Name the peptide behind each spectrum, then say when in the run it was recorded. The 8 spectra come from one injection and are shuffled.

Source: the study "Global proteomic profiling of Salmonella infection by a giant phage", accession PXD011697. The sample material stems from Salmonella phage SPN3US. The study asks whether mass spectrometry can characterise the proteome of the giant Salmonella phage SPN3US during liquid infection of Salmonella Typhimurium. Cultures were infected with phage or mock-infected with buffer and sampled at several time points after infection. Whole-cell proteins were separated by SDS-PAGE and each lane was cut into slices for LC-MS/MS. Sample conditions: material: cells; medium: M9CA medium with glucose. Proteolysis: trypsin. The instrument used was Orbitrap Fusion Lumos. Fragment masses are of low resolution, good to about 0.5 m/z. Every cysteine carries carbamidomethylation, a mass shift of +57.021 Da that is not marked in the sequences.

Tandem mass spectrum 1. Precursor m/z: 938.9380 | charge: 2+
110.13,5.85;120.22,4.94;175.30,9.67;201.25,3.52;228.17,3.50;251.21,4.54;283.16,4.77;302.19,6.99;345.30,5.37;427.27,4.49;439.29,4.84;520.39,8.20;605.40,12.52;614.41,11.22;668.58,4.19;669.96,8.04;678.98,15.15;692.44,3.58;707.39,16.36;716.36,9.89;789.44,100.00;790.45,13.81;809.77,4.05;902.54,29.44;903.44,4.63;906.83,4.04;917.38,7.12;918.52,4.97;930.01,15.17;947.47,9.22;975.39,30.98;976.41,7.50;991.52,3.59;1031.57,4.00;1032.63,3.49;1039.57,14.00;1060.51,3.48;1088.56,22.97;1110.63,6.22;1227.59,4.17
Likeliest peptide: [-17.0265]-QFFDEGMHLPSPYGIR
Reliability: 99%
Ion assignments: [(175.30, "y1+"), (345.30, "y3+"), (605.40, "y5+"), (692.44, "y6+"), (789.44, "y7+"), (902.54, "y8+"), (1039.57, "y9+"), (520.39, "y9++"), (1227.59, "y11+"), (614.41, "y11++"), (678.98, "y12++"), (707.39, "b6+"), (975.39, "b8+"), (1088.56, "b9+"), (669.96, "y12-H2O++"), (947.47, "a8+"), (1060.51, "a9+"), (930.01, "precursor-H2O++"), (110.13, "Imm-H"), (120.22, "Imm-F"), (790.45, "y7+ iso1"), (903.44, "y8+ iso1"), (976.41, "b8+ iso1")]
Elution time: 88.2 minutes

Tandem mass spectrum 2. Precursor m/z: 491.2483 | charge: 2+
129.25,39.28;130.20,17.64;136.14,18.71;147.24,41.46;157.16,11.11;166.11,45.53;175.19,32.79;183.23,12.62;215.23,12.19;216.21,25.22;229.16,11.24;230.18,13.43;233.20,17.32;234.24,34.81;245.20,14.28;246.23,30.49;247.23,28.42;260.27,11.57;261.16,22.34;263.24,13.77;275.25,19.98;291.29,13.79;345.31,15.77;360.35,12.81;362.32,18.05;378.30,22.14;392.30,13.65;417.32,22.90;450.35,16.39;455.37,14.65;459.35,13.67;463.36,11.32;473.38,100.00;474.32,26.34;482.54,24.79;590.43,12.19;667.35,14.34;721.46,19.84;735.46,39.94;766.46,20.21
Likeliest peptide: VM[+15.9949]ATITDSK
Reliability: 98%
Ion assignments: [(147.24, "y1+"), (234.24, "y2+"), (450.35, "y4+"), (735.46, "y7+"), (247.23, "b2+"), (129.25, "y1-H2O+"), (216.21, "y2-H2O+"), (229.16, "b2-H2O+"), (482.54, "precursor-H2O++")]
Elution time: 31.6 minutes

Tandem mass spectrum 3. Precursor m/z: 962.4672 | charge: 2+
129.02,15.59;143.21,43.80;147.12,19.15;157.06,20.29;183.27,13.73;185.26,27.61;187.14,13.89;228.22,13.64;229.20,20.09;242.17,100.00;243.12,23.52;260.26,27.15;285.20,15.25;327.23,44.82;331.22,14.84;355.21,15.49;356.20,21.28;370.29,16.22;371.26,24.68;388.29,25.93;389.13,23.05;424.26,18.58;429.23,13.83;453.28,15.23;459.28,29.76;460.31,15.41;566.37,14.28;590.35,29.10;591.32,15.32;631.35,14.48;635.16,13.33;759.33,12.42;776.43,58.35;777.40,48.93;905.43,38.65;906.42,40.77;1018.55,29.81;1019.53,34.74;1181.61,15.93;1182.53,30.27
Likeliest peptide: LAGINNCYLEGEMAQIK
Reliability: 99%
Ion assignments: [(147.12, "y1+"), (260.26, "y2+"), (388.29, "y3+"), (459.28, "y4+"), (590.35, "y5+"), (776.43, "y7+"), (905.43, "y8+"), (453.28, "y8++"), (1018.55, "y9+"), (1181.61, "y10+"), (185.26, "b2+"), (242.17, "b3+"), (355.21, "b4+"), (906.42, "b8+"), (1019.53, "b9+"), (129.02, "y1-H2O+"), (370.29, "y3-H2O+"), (371.26, "y3-NH3+"), (759.33, "y7-NH3+"), (566.37, "b6-NH3+"), (157.06, "a2+"), (327.23, "a4+")]
Elution time: 76.3 minutes

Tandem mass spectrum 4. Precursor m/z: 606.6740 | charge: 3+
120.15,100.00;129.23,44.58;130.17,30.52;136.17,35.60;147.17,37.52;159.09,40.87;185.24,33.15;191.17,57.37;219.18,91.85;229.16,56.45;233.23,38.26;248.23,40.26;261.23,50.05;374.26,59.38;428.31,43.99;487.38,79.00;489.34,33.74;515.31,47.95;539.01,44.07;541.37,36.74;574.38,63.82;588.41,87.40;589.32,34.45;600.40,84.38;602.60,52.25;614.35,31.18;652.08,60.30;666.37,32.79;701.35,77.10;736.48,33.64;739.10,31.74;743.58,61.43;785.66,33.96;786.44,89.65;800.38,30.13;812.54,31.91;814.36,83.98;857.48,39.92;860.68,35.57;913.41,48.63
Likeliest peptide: AFIPYIQQAWILAQR
Reliability: 99%
Ion assignments: [(374.26, "y3+"), (487.38, "y4+"), (600.40, "y5+"), (786.44, "y6+"), (857.48, "y7+"), (614.35, "y10++"), (800.38, "y13++"), (219.18, "b2+"), (666.37, "b11++"), (191.17, "a2+"), (120.15, "Imm-F"), (136.17, "Imm-Y"), (159.09, "Imm-W")]
Elution time: 99.9 minutes

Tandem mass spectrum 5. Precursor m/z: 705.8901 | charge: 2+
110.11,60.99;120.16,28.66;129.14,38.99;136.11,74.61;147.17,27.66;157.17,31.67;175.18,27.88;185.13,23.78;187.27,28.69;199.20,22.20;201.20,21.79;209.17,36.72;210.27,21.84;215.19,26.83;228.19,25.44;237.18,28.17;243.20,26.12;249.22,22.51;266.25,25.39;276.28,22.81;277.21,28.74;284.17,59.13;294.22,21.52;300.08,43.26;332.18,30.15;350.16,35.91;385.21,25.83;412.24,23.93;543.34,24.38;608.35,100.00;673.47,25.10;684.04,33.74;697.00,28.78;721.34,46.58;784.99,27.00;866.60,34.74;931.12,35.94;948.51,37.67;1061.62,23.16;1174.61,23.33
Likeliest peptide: EGYINLLPVQHK
Reliability: 99%
Ion assignments: [(147.17, "y1+"), (284.17, "y2+"), (412.24, "y3+"), (608.35, "y5+"), (721.34, "y6+"), (948.51, "y8+"), (1061.62, "y9+"), (350.16, "b3+"), (129.14, "y1-H2O+"), (266.25, "y2-H2O+"), (332.18, "b3-H2O+"), (697.00, "precursor-H2O++"), (110.11, "Imm-H"), (136.11, "Imm-Y")]
Elution time: 59.4 minutes

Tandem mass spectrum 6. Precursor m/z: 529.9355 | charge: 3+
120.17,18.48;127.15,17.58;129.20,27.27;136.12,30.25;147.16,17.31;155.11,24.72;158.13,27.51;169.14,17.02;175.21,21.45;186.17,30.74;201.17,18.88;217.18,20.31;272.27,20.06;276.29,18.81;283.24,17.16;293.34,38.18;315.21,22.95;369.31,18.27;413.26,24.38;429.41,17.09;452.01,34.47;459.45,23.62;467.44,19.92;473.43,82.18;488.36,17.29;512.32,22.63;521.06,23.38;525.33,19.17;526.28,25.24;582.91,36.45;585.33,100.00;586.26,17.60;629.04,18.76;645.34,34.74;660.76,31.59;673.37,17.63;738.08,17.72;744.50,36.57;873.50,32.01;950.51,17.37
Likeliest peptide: LGPGVDVNYM[+15.9949]LHTR
Reliability: 99%
Ion assignments: [(175.21, "y1+"), (276.29, "y2+"), (413.26, "y3+"), (526.28, "y4+"), (673.37, "y5+"), (950.51, "y7+"), (525.33, "y8++"), (582.91, "y9++"), (660.76, "y11++"), (473.43, "y12+++"), (738.08, "y13++"), (158.13, "y1-NH3+"), (136.12, "Imm-Y")]
Elution time: 53.8 minutes

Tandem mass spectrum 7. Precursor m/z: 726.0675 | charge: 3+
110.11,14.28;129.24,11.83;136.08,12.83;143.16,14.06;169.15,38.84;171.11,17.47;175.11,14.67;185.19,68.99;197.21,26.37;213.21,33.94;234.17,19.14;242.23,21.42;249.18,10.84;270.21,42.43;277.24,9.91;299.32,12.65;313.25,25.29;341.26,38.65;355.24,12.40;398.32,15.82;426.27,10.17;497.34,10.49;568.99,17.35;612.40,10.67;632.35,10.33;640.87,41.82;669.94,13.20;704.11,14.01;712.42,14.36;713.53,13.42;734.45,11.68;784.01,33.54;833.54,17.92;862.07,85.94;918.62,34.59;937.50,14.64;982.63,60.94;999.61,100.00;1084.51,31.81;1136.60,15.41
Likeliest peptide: VLGAIGVVETTHPVNMAALQR
Reliability: 99%
Ion assignments: [(175.11, "y1+"), (999.61, "y9+"), (1136.60, "y10+"), (568.99, "y10++"), (669.94, "y12++"), (734.45, "y13++"), (784.01, "y14++"), (833.54, "y15++"), (862.07, "y16++"), (918.62, "y17++"), (982.63, "y19++"), (213.21, "b2+"), (270.21, "b3+"), (341.26, "b4+"), (171.11, "b4++"), (355.24, "b8++"), (937.50, "b19++"), (398.32, "y3-H2O+"), (185.19, "a2+"), (242.23, "a3+"), (313.25, "a4+"), (110.11, "Imm-H")]
Elution time: 73.0 minutes

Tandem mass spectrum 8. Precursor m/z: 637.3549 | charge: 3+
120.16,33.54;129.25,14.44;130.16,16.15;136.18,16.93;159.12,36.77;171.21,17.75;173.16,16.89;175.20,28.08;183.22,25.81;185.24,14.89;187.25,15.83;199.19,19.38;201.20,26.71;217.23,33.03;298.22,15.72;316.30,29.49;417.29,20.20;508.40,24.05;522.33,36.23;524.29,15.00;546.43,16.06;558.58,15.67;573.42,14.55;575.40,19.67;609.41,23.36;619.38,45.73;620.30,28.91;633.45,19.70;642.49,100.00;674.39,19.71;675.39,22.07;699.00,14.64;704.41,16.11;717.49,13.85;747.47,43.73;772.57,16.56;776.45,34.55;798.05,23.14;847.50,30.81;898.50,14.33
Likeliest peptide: TDVTPLPELTAHLPLHR
Reliability: 99%
Ion assignments: [(175.20, "y1+"), (522.33, "y4+"), (772.57, "y6+"), (642.49, "y11++"), (699.00, "y12++"), (747.47, "y13++"), (798.05, "y14++"), (847.50, "y15++"), (217.23, "b2+"), (316.30, "b3+"), (417.29, "b4+"), (199.19, "b2-H2O+"), (298.22, "b3-H2O+"), (609.41, "b6-H2O+")]
Elution time: 76.2 minutes